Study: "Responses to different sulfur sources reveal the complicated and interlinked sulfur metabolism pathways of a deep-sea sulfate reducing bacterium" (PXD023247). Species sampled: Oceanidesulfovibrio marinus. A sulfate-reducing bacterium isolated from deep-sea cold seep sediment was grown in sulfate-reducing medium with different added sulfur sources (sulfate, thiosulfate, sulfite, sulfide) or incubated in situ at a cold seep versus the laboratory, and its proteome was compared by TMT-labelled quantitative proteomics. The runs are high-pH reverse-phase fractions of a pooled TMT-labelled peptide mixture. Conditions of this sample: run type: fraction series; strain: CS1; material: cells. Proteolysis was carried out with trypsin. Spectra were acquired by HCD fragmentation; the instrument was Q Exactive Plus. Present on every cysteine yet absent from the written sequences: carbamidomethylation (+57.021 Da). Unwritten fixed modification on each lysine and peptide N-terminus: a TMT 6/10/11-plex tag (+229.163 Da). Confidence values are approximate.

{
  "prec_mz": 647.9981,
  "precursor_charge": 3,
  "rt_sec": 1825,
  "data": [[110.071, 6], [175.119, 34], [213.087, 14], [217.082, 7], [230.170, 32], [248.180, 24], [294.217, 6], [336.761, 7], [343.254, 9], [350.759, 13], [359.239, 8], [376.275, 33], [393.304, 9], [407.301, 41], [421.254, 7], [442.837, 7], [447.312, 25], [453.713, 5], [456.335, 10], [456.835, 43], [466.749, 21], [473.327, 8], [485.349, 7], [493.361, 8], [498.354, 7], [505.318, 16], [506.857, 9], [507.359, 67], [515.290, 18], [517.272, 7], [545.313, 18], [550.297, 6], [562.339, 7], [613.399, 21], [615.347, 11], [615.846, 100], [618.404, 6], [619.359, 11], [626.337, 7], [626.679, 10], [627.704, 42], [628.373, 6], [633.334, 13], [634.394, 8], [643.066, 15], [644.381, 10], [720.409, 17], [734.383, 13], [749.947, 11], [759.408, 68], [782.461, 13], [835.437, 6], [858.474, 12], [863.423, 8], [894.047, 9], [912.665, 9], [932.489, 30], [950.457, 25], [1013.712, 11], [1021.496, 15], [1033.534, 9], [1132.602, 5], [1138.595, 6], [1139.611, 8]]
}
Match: ISDVDVSQEMTSFVR, probability 0.90
Mods: only the fixed ones
Calculated mass: 1940.9716 Da
Protein match: Flagellin (DQK91_13345, A0A6P1ZGJ6)
Residues: 254-268
Neutral mass: 1940.972 Da
Labelled peaks:
759.408,b5
175.119,y1
230.170,intact tag
545.313,b3
858.474,b6
644.381,b4
343.254,b1
421.254,y3